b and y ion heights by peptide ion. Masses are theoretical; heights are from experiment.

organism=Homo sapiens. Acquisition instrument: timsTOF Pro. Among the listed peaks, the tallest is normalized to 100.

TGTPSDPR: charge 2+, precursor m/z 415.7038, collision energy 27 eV
272.172	100	y(2)
474.231	40	y(4)
571.283	60	y(5)
672.331	37	y(6)
729.353	23	y(7)

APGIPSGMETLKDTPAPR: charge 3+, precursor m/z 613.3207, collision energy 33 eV
339.203	49	b(4)
440.262	46	y(4)
541.309	32	y(5)
580.309	47	b(7)
649.326	53	b(13)²⁺
656.336	71	y(6)
658.337	32	y(12)²⁺
701.853	67	y(13)²⁺
748.377	68	b(15)²⁺
750.380	84	y(14)²⁺
784.431	66	y(7)
897.515	34	y(8)
941.440	43	b(10)
998.563	29	y(9)
1127.605	100	y(10)
1315.667	42	y(12)
1402.699	48	y(13)

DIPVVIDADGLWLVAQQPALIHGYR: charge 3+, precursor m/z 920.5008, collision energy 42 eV
326.171	36	b(3)
425.239	36	b(4)
524.308	66	b(5)
532.263	64	y(4)
637.392	100	b(6)
645.347	77	y(5)
676.875	80	y(12)²⁺
823.456	38	b(8)
829.468	62	y(7)
911.510	89	y(16)²⁺
926.521	63	y(8)
1004.542	66	y(18)²⁺
1054.579	51	y(9)
1062.055	36	y(19)²⁺
1118.597	76	y(20)²⁺
1168.131	39	y(21)²⁺
1217.666	60	y(22)²⁺
1253.675	92	y(11)
1352.743	27	y(12)

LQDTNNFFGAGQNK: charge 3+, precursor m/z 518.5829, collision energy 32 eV
361.185	46	y(7)²⁺
491.741	57	y(9)²⁺
548.762	62	y(10)²⁺
599.286	78	y(11)²⁺
720.829	100	y(13)²⁺
982.474	34	y(9)
1096.517	35	y(10)
1197.565	58	y(11)

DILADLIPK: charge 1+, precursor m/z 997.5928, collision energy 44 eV
342.202	68	b(3)
357.250	93	y(3)
413.239	37	b(4)
470.334	68	y(4)
528.266	89	b(5)
585.361	69	y(5)
641.350	100	b(6)
656.398	67	y(6)
754.435	53	b(7)
769.482	55	y(7)

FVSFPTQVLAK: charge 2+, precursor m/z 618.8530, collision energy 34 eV
247.144	41	b(2)
331.234	45	y(3)
334.176	65	b(3)
430.302	30	y(4)
558.361	35	y(5)
659.409	50	y(6)
756.461	75	y(7)
807.404	41	b(7)
903.530	32	y(8)
906.472	61	b(8)
990.562	100	y(9)
1089.630	19	y(10)

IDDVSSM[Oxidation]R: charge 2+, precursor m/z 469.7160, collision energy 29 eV
322.154	33	y(2)
344.145	24	b(3)
595.287	14	y(5)
710.314	44	y(6)
764.313	15	b(7)
825.341	100	y(7)

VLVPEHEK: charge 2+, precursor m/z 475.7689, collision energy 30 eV
276.155	58	y(2)
413.214	100	y(3)
542.257	34	y(4)
639.310	34	y(5)
738.378	32	y(6)
851.462	25	y(7)

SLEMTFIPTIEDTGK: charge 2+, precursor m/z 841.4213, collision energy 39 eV
330.166	100	b(3)
420.209	70	y(4)
461.206	54	b(4)
549.251	74	y(5)
662.336	72	y(6)
709.323	96	b(6)
822.407	66	b(7)
860.436	88	y(8)
973.520	96	y(9)
1120.589	84	y(10)
1221.636	60	y(11)
1352.677	44	y(12)

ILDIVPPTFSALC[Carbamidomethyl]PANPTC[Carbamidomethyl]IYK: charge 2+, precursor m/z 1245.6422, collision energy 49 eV
342.202	90	b(3)
455.286	100	b(4)
554.355	58	b(5)
583.291	50	y(4)
651.408	82	b(6)
781.391	52	y(6)
849.508	71	b(8)
1063.524	68	y(9)
1223.555	89	y(10)
1407.676	24	y(12)
1427.760	15	b(13)

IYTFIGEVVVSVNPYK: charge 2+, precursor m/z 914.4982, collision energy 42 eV
378.202	30	b(3)
407.229	49	y(3)
521.272	31	y(4)
525.271	80	b(4)
638.355	47	b(5)
707.372	42	y(6)
806.441	35	y(7)
824.419	41	b(7)
905.509	100	y(8)
923.487	22	b(8)
1004.578	10	y(9)
1022.556	4	b(9)
1133.620	22	y(10)
1190.642	21	y(11)
1303.726	28	y(12)
1450.794	17	y(13)

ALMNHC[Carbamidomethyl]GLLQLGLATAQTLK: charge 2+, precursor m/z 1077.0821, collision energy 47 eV
567.271	100	b(5)
727.301	88	b(6)
732.425	66	y(7)
902.531	82	y(9)
1015.615	60	y(10)
1256.757	46	y(12)

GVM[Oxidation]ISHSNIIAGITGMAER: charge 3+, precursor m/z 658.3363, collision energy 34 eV
506.239	100	y(4)
563.261	72	y(5)
664.308	57	y(6)
735.380	58	y(14)²⁺
777.392	77	y(7)
834.414	63	y(8)
835.424	30	b(17)²⁺
842.383	62	b(8)
905.451	70	y(9)
955.467	88	b(9)
1068.551	49	b(10)
1139.588	39	b(11)